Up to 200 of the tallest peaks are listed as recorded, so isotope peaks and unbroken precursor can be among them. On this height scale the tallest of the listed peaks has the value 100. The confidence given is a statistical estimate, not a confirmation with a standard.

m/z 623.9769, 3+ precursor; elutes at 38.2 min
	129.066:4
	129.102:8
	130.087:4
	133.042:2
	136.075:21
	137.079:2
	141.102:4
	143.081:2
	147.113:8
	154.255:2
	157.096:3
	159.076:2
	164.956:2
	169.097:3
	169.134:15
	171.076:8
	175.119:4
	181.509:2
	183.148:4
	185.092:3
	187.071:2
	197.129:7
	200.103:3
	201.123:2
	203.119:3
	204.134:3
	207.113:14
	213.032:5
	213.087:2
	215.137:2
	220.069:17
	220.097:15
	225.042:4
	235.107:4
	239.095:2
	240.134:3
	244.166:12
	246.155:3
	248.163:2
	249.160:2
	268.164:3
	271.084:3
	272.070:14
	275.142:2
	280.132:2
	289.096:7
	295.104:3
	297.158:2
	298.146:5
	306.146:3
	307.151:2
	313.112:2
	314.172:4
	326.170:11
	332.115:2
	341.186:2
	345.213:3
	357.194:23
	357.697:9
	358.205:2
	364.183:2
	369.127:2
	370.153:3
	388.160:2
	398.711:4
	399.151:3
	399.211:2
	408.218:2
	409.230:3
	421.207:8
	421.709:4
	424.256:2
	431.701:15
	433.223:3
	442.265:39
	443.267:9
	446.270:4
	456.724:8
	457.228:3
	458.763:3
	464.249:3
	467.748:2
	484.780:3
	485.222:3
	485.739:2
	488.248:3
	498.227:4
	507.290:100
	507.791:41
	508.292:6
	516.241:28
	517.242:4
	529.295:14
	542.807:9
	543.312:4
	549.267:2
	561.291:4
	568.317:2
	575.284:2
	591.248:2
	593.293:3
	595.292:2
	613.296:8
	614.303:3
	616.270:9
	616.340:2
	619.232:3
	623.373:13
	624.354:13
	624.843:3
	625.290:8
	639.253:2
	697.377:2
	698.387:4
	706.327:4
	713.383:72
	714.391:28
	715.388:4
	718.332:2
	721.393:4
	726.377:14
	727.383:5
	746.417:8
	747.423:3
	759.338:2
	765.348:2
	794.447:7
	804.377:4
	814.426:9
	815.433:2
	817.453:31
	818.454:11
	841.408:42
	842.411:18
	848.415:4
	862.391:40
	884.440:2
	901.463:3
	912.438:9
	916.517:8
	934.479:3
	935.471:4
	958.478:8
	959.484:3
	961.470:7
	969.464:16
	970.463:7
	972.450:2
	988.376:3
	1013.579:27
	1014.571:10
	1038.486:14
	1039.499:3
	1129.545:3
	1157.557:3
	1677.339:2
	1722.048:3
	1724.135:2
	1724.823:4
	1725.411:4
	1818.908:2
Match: ERTEPLDAGSTPSSPPTK
ID confidence: 99%
Calculated monoisotopic mass: 1868.9116 Da
Error: -1.5 ppm
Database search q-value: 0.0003
Species: Drosophila melanogaster
Precursor neutral mass: 1868.909 Da
Identified fragments:
mz,ion
147.113,y1
248.163,y2
345.213,y3
442.265,y4
529.295,y5
713.383,y7
357.194,y7^2+
814.426,y8
901.463,y9
958.478,y10
516.241,b4
613.296,b5
726.377,b6
841.408,b7
421.207,b7^2+
912.438,b8
456.724,b8^2+
969.464,b9
1157.557,b11
129.102,y1-18
130.087,y1-17
424.256,y4-18
398.711,y8-18^2+
884.440,y9-17
498.227,b4-18
595.292,b5-18
298.146,b5-18^2+
1038.486,b10-18
706.327,b14-17^2+
488.248,a4
698.387,a6
1129.545,a11
326.170,internal PLD
357.697,y7^2+ M+1
399.211,y8-18^2+ M+1
421.709,b7^2+ M+1
443.267,y4 M+1
457.228,b8^2+ M+1
517.242,b4 M+1
614.303,b5 M+1
714.391,y7 M+1
715.388,y7 M+2
727.383,b6 M+1
815.433,y8 M+1
842.411,b7 M+1
959.484,y10 M+1
970.463,b9 M+1
1039.499,b10-18 M+1

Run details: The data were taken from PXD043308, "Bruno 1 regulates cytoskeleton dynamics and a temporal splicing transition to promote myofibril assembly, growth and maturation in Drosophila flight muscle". Taxon: Drosophila melanogaster. Recorded for this sample: material: flight muscle. The protease here was trypsin. Instrument and fragmentation method: Q Exactive HF, HCD.